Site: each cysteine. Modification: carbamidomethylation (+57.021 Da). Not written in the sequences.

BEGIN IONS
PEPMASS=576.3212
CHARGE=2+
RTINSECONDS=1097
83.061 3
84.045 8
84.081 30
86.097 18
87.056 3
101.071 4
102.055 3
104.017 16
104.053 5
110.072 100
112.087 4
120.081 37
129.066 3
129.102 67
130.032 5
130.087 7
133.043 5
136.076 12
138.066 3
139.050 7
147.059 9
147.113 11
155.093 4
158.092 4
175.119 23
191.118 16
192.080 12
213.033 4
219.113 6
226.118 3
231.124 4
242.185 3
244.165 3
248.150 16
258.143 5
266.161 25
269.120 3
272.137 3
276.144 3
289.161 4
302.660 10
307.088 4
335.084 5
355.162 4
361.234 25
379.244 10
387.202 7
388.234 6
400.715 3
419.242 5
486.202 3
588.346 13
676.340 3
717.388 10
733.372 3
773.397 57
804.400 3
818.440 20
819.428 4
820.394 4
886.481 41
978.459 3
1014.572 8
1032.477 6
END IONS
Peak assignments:
110.072: immonium H
773.397: y6+
886.481: y7+
84.081: immonium K-NH3
361.234: b3-H2O+
266.161: b2+
175.119: y1+
86.097: immonium L/I
248.150: b2-H2O+
379.244: b3+
84.045: immonium E-H2O
1014.572: y8+
387.202: y6++
419.242: y3+
104.053: immonium M
101.071: immonium Q
112.087: immonium R-NH3
158.092: y1-NH3+
355.162: int(PQE)
226.118: int(PQ)
486.202: int(PQEM)
242.185: int(KL)
676.340: y5+
102.055: immonium E
Possible peptides:
#1 HKLPQEMLR - confident
Monoisotopic mass: 1150.6281 Da
Error: -0.2 ppm
Intensity explained: 54%
Backbone bonds with an ion: 6 of 8

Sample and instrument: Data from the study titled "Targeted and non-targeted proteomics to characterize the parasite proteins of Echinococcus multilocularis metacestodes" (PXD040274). Organism of origin: Echinococcus multilocularis. Experimental condition: material: metacestode vesicle tissue; method: nanoLC C18, Q Exactive, data-dependent label-free. Peptides were generated by digestion with trypsin. Fragmentation = HCD.